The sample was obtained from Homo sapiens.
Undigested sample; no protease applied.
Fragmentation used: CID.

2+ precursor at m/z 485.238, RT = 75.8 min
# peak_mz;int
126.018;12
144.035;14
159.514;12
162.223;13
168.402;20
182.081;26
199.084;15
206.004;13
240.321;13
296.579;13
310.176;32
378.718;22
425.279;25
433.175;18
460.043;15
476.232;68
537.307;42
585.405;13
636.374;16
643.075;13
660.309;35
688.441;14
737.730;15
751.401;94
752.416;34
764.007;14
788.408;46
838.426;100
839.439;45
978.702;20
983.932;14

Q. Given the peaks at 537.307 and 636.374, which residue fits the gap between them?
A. Gap: 99.067 | Match: valine (V) | Residue mass: 99.068

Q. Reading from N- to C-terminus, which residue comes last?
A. Y (tyrosine).

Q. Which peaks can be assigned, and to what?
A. y1 = 182.081, y2 = 310.176, y4 = 537.307, y5 = 636.374, y6 = 751.401, y7 = 838.426, b4 = 433.175, b6 = 660.309, b7 = 788.408, precursor-H2O++ = 476.232

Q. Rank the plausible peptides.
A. MSDVNLKY 99%

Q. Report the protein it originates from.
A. Microtubule-actin cross-linking factor 1, isoforms 1/2/3/4/5 (MACF1, Q9UPN3), residues 4439 to 4446.

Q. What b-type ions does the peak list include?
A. b4, b6 and b7.

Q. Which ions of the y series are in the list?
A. y1, y2, y4, y5, y6 and y7.

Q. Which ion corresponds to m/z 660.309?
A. At m/z 660.309: b6, corresponding to the first 6 residues (MSDVNL), charge 1+.